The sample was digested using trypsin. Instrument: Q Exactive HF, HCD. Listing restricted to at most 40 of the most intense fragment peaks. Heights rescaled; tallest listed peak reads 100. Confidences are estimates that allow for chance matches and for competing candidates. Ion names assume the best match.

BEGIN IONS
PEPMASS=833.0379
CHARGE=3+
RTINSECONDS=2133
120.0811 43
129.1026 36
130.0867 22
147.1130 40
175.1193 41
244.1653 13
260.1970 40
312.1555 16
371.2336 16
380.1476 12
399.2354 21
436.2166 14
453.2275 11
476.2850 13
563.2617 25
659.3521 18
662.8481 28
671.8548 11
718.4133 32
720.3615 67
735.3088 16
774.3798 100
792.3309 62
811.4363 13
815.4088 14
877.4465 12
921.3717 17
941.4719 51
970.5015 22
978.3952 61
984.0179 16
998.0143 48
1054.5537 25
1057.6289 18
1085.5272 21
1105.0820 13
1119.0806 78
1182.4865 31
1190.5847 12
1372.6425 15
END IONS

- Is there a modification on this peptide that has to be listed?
  No, there is none to report.

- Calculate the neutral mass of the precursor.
  2496.092 Da, from (m/z − 1.00728) × 3.

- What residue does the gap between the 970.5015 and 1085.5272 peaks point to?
  Peak-to-peak difference 115.0257; matches aspartate (D), residue mass 115.0269.

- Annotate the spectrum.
  175.1193  y1
563.2617  y4
735.3088  y6
792.3309  y7
921.3717  y8
978.3952  y9
1182.4865  y11
399.2354  b3
659.3521  b5
774.3798  b6
436.2166  b7^2+
970.5015  b8
1085.5272  b9
1372.6425  b12
312.1555  int DPV
120.0811  imm F

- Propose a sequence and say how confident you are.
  {"RELPYDPVDTEGFGEGGDMQER": "almost certain, 99%"}

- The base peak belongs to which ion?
  m/z 774.3798: b6, the first 6 residues (RELPYD), charge 1+.

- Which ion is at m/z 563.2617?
  The peak at m/z 563.2617 is assigned to y4, which represents the last 4 residues (MQER), charge 1+.

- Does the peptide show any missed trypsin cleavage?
  1 in total, after R1.

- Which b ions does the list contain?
  b3, b5, b6, b7, b8, b9 and b12.